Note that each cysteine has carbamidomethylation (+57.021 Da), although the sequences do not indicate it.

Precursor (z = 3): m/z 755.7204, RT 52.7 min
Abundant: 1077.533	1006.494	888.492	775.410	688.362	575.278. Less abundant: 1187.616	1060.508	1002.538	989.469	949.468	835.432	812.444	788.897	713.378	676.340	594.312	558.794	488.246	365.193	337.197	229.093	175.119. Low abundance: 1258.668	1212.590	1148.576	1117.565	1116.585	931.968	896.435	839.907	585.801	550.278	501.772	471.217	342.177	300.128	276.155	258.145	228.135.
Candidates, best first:
1. VAGHPDVVINNAAGNFISPSER with an M+1 precursor | 90%
Share of listed intensity explained: 89%
Assigned peaks:
* 575.278 = y5+
* 1006.494 = y9+
* 688.362 = y6+
* 1077.533 = y10+
* 775.410 = b8+
* 888.492 = b9+
* 488.246 = y4+
* 835.432 = y7+
* 1002.538 = b10+
* 594.312 = b12++
* 558.794 = b11++
* 676.340 = b7+
* 949.468 = y8+
* 175.119 = y1+
* 365.193 = b4+
* 989.469 = y9-NH3+
* 1060.508 = y10-NH3+
* 229.093 = int(NN)
* 337.197 = a4+
* 1187.616 = b12+
* 788.897 = b16++
* 1116.585 = b11+
* 1148.576 = y11+
* 550.278 = b11-NH3++
* 300.128 = int(NNA)
* 228.135 = b3+
* 471.217 = y4-NH3+
* 501.772 = b10++
* 585.801 = b12-NH3++
* 342.177 = int(INN)

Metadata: This sample is of Mus musculus origin. Digestion: trypsin. Fragment spectra were generated by HCD and measured on Q Exactive HF.